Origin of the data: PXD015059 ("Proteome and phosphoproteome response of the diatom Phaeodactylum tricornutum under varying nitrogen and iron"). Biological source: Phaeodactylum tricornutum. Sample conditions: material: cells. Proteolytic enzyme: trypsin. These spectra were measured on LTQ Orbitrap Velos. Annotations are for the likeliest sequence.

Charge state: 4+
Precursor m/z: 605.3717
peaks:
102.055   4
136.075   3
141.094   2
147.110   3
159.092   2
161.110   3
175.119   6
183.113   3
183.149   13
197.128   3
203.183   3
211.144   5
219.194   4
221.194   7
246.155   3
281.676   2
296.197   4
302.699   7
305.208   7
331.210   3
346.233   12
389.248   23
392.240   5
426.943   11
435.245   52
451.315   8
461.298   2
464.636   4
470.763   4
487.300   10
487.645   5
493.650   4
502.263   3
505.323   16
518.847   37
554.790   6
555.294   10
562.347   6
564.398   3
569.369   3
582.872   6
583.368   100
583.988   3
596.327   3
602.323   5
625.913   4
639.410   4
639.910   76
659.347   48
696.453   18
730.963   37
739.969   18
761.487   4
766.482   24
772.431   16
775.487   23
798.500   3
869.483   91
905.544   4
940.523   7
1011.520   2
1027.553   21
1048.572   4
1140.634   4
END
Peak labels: y1 +R (175.119), y2 +A (246.155), y4 +QI (487.300), y5 +D (602.323), y6 +G (659.347), y7 +I (772.431), y8 +P (869.483), y8^2 (435.245), y9 +A (940.523), y9^2 (470.763), y10 +S (1027.553), y11 +I (1140.634), b1 +(+304.21)-S (392.240), b2 +L (505.323), b4^2 +VK(+304.21) (518.847), b5^2 +E (583.368), b6^2 +L (639.910), b7^2 +I (696.453), b8^2 +S (739.969), b9^2 +A (775.487), b8-H2O^2 (730.963), b9-H2O^2 (766.482), internal-PI-CO (183.149), internal-PI (211.144), internal-K(+304.21)E (562.347), immonium E (102.055)
Peptide: (+304.21)-SLVK(+304.21)ELISAPIGDQIAR (0.99)
Mods: an iTRAQ 8-plex tag on the N-terminus and an iTRAQ 8-plex tag on K4 | Molecular formula: C94[13C]14H188N28[15N]2O31 | Mass error: +4.5 ppm | Share of listed intensity explained: 78% | Cleavages seen: 14 of 16 | Protein's organism: Phaeodactylum tricornutum | Measured neutral mass: 2417.458 Da